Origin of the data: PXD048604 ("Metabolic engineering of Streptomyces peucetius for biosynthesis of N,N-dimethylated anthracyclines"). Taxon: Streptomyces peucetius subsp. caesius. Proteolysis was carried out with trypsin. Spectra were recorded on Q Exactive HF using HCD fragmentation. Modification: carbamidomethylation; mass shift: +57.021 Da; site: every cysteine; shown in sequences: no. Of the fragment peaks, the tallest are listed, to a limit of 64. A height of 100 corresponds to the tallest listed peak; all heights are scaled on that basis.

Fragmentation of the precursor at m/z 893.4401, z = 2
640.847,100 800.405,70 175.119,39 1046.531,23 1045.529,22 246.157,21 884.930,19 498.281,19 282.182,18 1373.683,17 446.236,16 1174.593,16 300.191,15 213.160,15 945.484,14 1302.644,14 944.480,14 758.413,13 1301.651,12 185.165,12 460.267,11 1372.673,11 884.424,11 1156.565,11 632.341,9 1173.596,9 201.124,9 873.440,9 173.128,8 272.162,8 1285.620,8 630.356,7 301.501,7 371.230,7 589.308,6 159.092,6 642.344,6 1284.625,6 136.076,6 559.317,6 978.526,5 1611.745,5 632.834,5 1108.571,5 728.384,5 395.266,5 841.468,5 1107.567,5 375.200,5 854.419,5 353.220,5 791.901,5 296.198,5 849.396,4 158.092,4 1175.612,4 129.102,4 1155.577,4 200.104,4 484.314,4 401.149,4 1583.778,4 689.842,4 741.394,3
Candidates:
- ADGFDGVEHLREWVR (prob. 0.90)
Mods: none
Calculated monoisotopic mass: 1784.8594 Da
Precursor mass error: +3.5 ppm
Explained intensity: 44%
Bonds covered: 6 of 14
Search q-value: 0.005
Neutral mass: 1784.866 Da
Order taken from the database: A1-D2, G3-D5, G6-E8, H9-R11, W13-V14
Assignments:
158.09  y1-NH3
159.09  imm(W)
175.12  y1
460.27  y3
498.28  y7++
589.31  y4
632.34  y10-NH3++
640.85  y10++
689.84  y11-NH3++
728.38  y5-NH3
800.41  y13++
841.47  y6-NH3
884.42  parent-H2O++
884.93  parent-NH3++
978.53  y7-NH3
1107.57  y8-NH3
1108.57  y8-NH3 isotope
1611.75  b14
Likely also present: VLSLAQQTADQAIAEAR (2+, m/z 892.98): b2 213.16, y2 246.16, b3 300.19, y3 375.20, y4 446.24, b5 484.31, y5 559.32, y6 630.36, y7 758.41, y8 873.44, y9 944.48, y10 1045.53, y12 1301.65